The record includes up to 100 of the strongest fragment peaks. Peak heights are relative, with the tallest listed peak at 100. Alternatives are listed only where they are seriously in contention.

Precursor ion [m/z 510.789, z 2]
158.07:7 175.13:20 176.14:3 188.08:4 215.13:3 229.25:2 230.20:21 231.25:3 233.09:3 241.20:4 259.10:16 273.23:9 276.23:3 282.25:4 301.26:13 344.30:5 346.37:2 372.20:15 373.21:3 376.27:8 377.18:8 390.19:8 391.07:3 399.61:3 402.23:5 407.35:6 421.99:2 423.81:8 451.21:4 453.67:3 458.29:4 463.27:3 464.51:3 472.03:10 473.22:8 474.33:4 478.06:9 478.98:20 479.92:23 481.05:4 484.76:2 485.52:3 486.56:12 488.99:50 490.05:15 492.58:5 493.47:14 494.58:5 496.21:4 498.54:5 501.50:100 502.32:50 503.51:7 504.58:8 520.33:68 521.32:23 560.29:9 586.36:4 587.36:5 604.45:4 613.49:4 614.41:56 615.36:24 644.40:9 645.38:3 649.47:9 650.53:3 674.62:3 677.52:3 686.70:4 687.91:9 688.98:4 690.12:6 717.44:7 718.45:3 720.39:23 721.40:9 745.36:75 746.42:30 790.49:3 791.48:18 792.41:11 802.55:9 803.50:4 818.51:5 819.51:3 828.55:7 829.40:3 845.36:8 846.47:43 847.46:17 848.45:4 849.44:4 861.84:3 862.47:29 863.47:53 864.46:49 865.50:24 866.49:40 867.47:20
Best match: (+229.16)-AAELMTR
ID confidence: 99%
Alternative assignments: none
PTMs: a TMT 6/10/11-plex tag on the N-terminus | Monoisotopic mass: 1019.5637 Da | Bonds covered: 6 of 6 | Taxon: Homo sapiens
Interpreted peaks: 158.07: y1-NH3; 175.13: y1; 273.23: a1; 276.23: y2; 301.26: b1; 344.30: a2; 372.20: b2; 373.21: b2+i; 390.19: y3-NH3; 391.07: y3-NH3+i; 407.35: y3; 520.33: y4; 521.32: y4+i; 614.41: b4; 615.36: b4+i; 649.47: y5; 650.53: y5+i; 720.39: y6; 721.40: y6+i; 745.36: b5; 746.42: b5+i; 828.55: b6-H2O; 829.40: b6-H2O+i; 846.47: b6; 847.46: b6+i

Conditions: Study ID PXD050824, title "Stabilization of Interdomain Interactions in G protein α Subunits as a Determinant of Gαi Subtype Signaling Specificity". organism=Homo sapiens. Digestion: trypsin. Setup: Orbitrap Fusion, CID. Fragment m/z values are accurate only to about 0.5.